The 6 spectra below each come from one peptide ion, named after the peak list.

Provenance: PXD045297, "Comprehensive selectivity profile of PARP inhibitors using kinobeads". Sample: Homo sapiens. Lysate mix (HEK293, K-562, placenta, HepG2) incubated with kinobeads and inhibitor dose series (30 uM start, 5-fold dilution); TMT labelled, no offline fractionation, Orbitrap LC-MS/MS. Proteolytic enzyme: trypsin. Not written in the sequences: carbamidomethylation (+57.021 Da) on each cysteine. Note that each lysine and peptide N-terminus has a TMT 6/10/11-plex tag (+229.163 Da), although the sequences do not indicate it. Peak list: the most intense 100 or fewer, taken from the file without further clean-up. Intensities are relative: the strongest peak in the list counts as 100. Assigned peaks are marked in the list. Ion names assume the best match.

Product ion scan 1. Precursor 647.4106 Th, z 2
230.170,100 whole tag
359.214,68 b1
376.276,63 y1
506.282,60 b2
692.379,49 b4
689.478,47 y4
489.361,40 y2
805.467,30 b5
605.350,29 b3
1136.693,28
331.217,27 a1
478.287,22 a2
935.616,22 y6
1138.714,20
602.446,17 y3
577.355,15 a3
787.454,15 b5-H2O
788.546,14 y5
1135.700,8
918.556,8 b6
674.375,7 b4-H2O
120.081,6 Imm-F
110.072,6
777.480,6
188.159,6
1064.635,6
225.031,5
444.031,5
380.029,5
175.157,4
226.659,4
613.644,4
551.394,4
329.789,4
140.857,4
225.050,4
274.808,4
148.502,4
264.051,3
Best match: EFVSLLK - 0.99
PTMs: only the fixed ones; Molecular formula: C56[13C]8H106N10[15N]2O15; Mass error: -3.3 ppm; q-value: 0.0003; Taxon: Homo sapiens

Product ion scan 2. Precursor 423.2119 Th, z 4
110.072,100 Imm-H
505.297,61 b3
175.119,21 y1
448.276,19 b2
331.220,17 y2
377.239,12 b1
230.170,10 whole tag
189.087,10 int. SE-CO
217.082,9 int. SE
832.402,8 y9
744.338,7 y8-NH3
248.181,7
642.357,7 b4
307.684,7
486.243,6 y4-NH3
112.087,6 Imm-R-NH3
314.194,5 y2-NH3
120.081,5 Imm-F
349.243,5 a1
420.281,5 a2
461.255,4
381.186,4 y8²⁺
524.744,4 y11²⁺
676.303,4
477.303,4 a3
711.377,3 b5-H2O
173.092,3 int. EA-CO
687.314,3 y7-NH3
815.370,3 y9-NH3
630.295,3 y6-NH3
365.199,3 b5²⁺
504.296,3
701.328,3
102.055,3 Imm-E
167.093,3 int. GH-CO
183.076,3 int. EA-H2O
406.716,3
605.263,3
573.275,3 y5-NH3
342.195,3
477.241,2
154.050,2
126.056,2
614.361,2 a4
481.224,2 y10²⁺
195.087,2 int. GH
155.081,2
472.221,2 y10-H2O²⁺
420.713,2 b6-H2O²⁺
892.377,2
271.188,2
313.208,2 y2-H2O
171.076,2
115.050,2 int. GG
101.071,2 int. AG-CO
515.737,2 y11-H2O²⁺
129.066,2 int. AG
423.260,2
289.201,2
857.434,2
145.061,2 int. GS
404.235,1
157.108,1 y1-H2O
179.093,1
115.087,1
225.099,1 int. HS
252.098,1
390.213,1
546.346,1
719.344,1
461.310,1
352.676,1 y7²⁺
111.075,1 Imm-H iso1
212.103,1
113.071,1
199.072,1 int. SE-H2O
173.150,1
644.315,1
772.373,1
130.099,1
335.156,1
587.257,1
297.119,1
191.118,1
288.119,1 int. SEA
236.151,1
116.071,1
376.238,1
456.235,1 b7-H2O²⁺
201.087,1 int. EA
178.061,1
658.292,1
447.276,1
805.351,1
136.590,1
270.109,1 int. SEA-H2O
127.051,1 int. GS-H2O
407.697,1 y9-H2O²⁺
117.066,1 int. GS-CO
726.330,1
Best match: FAGHSEAGGGSGDRR - 0.99
PTMs: only the fixed ones; Molecular formula: C66[13C]4H109N24[15N]O24; Mass error: +0.2 ppm; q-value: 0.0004; Taxon: Homo sapiens

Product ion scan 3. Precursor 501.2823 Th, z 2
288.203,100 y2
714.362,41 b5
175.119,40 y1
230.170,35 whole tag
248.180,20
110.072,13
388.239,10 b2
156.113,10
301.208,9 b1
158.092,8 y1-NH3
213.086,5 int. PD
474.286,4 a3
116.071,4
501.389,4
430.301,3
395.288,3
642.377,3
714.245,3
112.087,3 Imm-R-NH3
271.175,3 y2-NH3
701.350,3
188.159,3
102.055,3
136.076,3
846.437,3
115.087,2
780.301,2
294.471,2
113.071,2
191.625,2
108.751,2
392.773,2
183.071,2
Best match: ASNPDLR - 0.85
PTMs: only the fixed ones; Molecular formula: C39[13C]4H73N12[15N]O14; Mass error: -0.4 ppm; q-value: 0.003

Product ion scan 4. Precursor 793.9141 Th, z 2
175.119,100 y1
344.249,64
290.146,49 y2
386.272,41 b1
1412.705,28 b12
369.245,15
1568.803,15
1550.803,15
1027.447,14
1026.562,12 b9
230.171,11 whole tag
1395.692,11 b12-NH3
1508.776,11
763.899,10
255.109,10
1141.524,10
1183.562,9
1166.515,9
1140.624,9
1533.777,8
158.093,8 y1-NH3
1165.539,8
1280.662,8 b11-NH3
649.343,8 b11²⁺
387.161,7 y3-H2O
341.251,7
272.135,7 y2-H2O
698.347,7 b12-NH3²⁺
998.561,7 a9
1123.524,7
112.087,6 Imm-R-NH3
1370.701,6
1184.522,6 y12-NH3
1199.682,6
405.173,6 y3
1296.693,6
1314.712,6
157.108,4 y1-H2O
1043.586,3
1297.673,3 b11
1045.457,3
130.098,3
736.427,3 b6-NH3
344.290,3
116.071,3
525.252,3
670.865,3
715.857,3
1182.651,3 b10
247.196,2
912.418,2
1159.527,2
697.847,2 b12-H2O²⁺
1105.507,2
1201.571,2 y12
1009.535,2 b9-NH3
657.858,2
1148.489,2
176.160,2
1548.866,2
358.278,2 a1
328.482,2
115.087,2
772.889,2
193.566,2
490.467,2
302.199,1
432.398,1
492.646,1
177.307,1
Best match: RPGAAASGERDDR - 0.90
PTMs: only the fixed ones; Molecular formula: C60[13C]4H108N23[15N]O23; Mass error: +0.8 ppm; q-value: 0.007; Taxon: Homo sapiens

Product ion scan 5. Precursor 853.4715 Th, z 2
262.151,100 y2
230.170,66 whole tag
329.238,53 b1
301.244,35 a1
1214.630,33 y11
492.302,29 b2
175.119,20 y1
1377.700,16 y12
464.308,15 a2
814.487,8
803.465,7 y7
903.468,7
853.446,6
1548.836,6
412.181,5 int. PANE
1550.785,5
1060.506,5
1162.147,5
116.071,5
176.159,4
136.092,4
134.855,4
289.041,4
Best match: VYPANEVTLLDSR - 0.90
PTMs: only the fixed ones; Molecular formula: C73[13C]4H125N18[15N]O24; Mass error: +2.1 ppm; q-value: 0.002; Taxon: Homo sapiens

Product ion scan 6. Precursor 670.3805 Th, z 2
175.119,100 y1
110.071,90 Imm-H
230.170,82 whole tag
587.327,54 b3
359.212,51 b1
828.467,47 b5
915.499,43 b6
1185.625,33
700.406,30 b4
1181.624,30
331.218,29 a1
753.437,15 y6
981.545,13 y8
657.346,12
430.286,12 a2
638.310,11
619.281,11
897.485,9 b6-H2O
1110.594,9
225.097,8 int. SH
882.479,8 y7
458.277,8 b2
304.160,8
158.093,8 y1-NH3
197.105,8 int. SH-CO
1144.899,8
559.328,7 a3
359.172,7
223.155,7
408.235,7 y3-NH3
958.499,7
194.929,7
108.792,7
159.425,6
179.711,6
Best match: EVEIQSHLR - 0.99
PTMs: only the fixed ones; Molecular formula: C55[13C]4H99N16[15N]O18; Mass error: +0.4 ppm; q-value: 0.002; Taxon: Homo sapiens